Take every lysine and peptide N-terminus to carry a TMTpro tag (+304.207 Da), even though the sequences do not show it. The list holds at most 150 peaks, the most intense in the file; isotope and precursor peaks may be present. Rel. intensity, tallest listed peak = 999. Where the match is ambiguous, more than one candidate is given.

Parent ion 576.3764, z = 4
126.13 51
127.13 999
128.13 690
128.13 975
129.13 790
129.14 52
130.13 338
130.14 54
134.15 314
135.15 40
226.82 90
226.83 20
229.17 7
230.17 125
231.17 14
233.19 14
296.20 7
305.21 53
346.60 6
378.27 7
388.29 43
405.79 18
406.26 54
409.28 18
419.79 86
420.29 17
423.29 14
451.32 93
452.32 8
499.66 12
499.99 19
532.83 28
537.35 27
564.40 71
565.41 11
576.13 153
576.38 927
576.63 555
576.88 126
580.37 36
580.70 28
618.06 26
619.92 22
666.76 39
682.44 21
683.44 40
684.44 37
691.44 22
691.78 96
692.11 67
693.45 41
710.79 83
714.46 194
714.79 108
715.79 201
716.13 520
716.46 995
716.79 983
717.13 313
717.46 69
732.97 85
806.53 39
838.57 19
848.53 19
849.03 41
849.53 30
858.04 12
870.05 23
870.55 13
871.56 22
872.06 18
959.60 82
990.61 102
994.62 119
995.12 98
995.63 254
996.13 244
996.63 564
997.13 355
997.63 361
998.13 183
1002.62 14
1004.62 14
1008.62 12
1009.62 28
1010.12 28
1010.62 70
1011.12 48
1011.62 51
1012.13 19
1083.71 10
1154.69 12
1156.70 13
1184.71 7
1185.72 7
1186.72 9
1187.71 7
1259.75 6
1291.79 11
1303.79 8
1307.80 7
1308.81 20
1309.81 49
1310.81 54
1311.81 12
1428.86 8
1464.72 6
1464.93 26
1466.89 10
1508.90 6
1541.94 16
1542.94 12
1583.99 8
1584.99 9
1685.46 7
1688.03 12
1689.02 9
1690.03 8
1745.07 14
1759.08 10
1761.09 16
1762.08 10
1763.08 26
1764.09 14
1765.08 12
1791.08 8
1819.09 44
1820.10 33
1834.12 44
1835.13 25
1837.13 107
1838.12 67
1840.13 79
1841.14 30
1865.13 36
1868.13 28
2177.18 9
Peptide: TKPEKLELK (fairly confident)
Calculated monoisotopic mass: 2301.4778 Da; Intensity explained: 46%; Neutral mass: 2301.476 Da; Residues the ladder does not order: P3-E4
Annotated peaks:
| m/z | ion |
|---|---|
| 451.32 | y1 +K |
| 564.40 | y2 +L |
| 693.45 | y3 +E |
| 806.53 | y4 +L |
| 619.92 | y5^2 +K |
| 1464.93 | y7 +PE |
| 732.97 | y7^2 |
| 406.26 | b1 +T |
| 838.57 | b2 +K |
| 419.79 | b2^2 |
| 532.83 | b4^2 +PE |
| 499.66 | b5^3 +K |
| 537.35 | b6^3 +L |
| 870.05 | b7^2 +E |
| 580.37 | b7^3 |
| 618.06 | b8^3 +L |
| 378.27 | a1 |
| 576.38 | p^4 |
| 305.21 | tag ion |
| 126.13 | reporter ion |
| 127.13 | reporter ion |
| 128.13 | reporter ion |
| 128.13 | reporter ion |
| 129.13 | reporter ion |
| 129.14 | reporter ion |
| 130.13 | reporter ion |
| 130.14 | reporter ion |
| 134.15 | reporter ion |
| 135.15 | reporter ion |
| 420.29 | b2^2 isotope |
| 452.32 | y1 isotope |
| 499.99 | b5^3 isotope |
| 565.41 | y2 isotope |
| 576.63 | p^4 isotope |
| 576.88 | p^4 2nd isotope |
| 580.70 | b7^3 isotope |
| 870.55 | b7^2 isotope |

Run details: Digestion protease: trypsin. Instrument = Orbitrap Fusion Lumos.